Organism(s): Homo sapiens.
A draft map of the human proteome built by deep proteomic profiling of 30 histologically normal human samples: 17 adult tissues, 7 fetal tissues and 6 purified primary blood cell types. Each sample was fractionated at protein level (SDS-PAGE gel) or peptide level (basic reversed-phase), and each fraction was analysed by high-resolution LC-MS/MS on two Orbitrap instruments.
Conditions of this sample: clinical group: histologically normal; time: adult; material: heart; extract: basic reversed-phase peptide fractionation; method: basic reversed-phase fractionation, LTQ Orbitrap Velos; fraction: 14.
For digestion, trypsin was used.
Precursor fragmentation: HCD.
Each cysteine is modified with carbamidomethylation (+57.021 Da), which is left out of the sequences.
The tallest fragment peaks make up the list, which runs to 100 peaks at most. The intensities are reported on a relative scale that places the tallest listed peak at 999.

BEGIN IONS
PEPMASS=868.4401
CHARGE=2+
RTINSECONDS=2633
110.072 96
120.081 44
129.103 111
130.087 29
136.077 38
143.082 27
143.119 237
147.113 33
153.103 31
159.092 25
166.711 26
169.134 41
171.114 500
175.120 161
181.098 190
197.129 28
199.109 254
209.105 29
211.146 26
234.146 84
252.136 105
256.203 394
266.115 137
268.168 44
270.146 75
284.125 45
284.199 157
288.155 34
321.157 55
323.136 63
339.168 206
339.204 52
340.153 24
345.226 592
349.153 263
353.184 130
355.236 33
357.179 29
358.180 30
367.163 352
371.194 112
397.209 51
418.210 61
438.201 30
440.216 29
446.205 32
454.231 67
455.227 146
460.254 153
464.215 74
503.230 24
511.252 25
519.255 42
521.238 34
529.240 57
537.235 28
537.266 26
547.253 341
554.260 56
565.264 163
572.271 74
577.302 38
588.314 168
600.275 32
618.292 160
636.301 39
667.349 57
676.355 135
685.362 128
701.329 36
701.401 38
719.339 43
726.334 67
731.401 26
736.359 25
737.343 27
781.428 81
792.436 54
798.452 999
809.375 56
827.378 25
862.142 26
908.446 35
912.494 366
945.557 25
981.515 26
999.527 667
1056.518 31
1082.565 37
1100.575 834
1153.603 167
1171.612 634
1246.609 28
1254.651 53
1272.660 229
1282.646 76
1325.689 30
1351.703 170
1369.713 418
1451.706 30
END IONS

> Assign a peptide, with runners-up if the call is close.
[Gln->pyro-Glu]-QGPTPTATSNPIQDGLR (firm)

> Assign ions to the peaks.
175.120 is y1 +R, 345.226 is y3 +GL, 460.254 is y4 +D, 588.314 is y5 +Q, 701.401 is y6 +I, 798.452 is y7 +P, 912.494 is y8 +N, 999.527 is y9 +S, 1100.575 is y10 +T, 1171.612 is y11 +A, 1272.660 is y12 +T, 1369.713 is y13 +P, 685.362 is y13++, 266.115 is b3 +[Gln->pyro-Glu]-QGP, 367.163 is b4 +T, 464.215 is b5 +P, 565.264 is b6 +T, 636.301 is b7 +A, 737.343 is b8 +T, 781.428 is y7-NH3, 981.515 is y9-H2O, 1082.565 is y10-H2O, 1153.603 is y11-H2O, 577.302 is y11-H2O++, 1254.651 is y12-H2O, 1351.703 is y13-H2O, 676.355 is y13-H2O++, 349.153 is b4-H2O, 446.205 is b5-H2O, 547.253 is b6-H2O, 618.292 is b7-H2O, 719.339 is b8-H2O, 339.168 is a4, 537.266 is a6, 143.119 is internal-GL-CO, 171.114 is internal-GL, 181.098 is internal-PT-H2O, 199.109 is internal-PT, 211.146 is internal-PI, 252.136 is internal-PTA-H2O, 270.146 is internal-PTA, 339.204 is internal-PIQ, 353.184 is internal-GPTP, 357.179 is internal-IQD, 371.194 is internal-TPTA, 397.209 is internal-PTPT, 454.231 is internal-PIQD, 511.252 is internal-PIQDG, 572.271 is internal-PTATSN

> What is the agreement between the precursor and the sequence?
Theory gives m/z 868.4341; the error is then +6.9 ppm.

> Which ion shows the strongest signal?
Ion: y7. m/z: 798.452. Corresponds to the last 7 residues (PIQDGLR), charge 1+.

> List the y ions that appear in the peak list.
y1, y3, y4, y5, y6, y7, y8, y9, y10, y11, y12 and y13.

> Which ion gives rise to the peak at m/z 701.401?
That peak, m/z 701.401, is y6: the last 6 residues (IQDGLR), charge 1+.